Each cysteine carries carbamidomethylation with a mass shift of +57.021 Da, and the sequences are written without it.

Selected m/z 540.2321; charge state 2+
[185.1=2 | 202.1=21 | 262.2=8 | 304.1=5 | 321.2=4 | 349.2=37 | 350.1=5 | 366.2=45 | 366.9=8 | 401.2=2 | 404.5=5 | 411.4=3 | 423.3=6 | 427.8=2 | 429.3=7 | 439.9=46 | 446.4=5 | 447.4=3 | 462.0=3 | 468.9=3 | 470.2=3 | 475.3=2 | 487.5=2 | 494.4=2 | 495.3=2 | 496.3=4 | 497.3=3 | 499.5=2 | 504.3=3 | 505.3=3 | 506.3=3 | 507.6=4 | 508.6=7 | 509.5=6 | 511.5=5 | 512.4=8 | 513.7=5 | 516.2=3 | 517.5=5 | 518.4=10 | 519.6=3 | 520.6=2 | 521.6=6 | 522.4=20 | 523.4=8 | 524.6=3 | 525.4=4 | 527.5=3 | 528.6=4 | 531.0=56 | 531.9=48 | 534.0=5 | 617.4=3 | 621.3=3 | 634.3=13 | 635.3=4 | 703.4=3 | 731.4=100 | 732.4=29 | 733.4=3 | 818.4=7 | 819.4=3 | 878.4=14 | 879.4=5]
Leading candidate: SNFPPCDSR (firm)
Mods: only the fixed ones | Molecular formula: C44H66N14O16S | Calculated mass: 1078.4502 Da | Mass error: -0.5 ppm | Intensity explained: 63% | Bonds covered: 5 of 8 | Stretches of unproven order: S1-N2, P5-C6, S8-R9
Assignments:
731.4 → y6
531.0 → precursor-H2O++
439.9 → y7++
366.2 → y6++
349.2 → b3
732.4 → y6 13C
202.1 → b2
878.4 → y7
634.3 → y5
262.2 → y2
818.4 → b7
429.3 → b4-NH3
879.4 → y7 13C
350.1 → b3 13C
321.2 → a3
635.3 → y5 13C
819.4 → b7 13C
703.4 → b6
185.1 → b2-NH3

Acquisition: Conditions of this sample: run type: standard; material: synthetic tryptic peptide pool. The instrument in this experiment was Orbitrap Fusion ETD; ions were fragmented by CID. MS2 resolution: low (0.5 m/z tolerance). The sample consists of synthetic peptides.